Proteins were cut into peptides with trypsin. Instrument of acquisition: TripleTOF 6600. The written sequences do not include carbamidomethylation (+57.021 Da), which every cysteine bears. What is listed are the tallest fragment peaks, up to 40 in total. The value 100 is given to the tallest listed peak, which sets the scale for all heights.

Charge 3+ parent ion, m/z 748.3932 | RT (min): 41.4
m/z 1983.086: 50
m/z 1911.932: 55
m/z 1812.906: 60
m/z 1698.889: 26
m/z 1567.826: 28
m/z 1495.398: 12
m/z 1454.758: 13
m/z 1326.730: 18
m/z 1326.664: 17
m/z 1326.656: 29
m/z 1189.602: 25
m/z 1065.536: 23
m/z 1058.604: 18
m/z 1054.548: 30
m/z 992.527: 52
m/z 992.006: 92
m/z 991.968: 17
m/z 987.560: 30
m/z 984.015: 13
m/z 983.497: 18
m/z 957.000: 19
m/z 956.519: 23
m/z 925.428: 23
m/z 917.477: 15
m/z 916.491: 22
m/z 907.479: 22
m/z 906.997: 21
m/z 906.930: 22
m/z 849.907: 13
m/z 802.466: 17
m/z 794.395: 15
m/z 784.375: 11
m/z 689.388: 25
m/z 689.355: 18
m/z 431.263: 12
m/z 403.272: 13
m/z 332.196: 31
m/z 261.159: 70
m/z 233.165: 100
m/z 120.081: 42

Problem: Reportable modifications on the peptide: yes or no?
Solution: No modifications to list.

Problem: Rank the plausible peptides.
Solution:
1) LFAVNMLQHMAANLSENLVK (99%)

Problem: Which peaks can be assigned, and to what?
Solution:
* 689.388 = y6
* 802.466 = y7
* 987.560 = y9
* 1058.604 = y10
* 1189.602 = y11
* 1326.664 = y12
* 1454.758 = y13
* 1567.826 = y14
* 1698.889 = y15
* 1812.906 = y16
* 992.006 = y18++
* 1065.536 = y19++
* 261.159 = b2
* 332.196 = b3
* 431.263 = b4
* 917.477 = b8
* 1054.548 = b9
* 983.497 = y18-NH3++
* 233.165 = a2
* 403.272 = a4
* 120.081 = imm. F